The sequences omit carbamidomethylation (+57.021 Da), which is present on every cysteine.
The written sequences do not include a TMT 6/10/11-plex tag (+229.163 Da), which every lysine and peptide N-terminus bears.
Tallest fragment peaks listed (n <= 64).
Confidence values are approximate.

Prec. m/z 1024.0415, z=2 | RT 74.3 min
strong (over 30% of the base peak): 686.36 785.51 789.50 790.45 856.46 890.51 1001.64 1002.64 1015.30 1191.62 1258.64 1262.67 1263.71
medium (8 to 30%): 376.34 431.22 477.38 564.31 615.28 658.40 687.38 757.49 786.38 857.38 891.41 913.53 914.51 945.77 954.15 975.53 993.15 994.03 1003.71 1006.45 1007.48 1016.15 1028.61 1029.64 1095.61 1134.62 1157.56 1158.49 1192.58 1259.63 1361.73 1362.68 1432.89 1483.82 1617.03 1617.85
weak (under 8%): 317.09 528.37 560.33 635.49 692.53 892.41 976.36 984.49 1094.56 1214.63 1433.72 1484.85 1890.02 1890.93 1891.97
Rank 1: SNPSAVAGN[Deamidated]ETPGASTK (prob. 98%)
Modifications: deamidation on N9; Formula: C80[13C]8H145N21[15N]2O32; Mass error: +2.4 ppm; Explained intensity: 75%; Bonds covered: 16 of 16; Taxon: Homo sapiens
Annotated peaks: y6 789.50, b6 785.51, y11 1262.67, b11 1258.64, y7 890.51, b5 686.36, b7 856.46, y6+i 790.45, y10 1191.62, parent-H2O(2+) 1015.30, y11+i 1263.71, b2 431.22, b10 1157.56, y3 564.31, b10+i 1158.49, y15+i 1617.85, y15 1617.03, b6+i 786.38, b11+i 1259.63, b4 615.28, b7+i 857.38, y10+i 1192.58, y12 1361.73, a6 757.49, b9 1028.61, a5 658.40, y7+i 891.41, y12+i 1362.68, b14 1483.82, y13 1432.89, y9 1134.62, y1 376.34, y2 477.38, b8 913.53, b9+i 1029.64, b14+i 1484.85, y5 692.53, b3 528.37, y13+i 1433.72, y4 635.49, b1 317.09

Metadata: The sample is from Homo sapiens. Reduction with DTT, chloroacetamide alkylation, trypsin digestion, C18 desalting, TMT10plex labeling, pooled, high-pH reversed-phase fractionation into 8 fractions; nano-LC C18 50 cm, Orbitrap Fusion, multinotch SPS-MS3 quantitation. Digestion protease: trypsin. Instrument = Orbitrap Fusion; fragmentation = CID. Expect fragment mass errors of up to 0.5 m/z.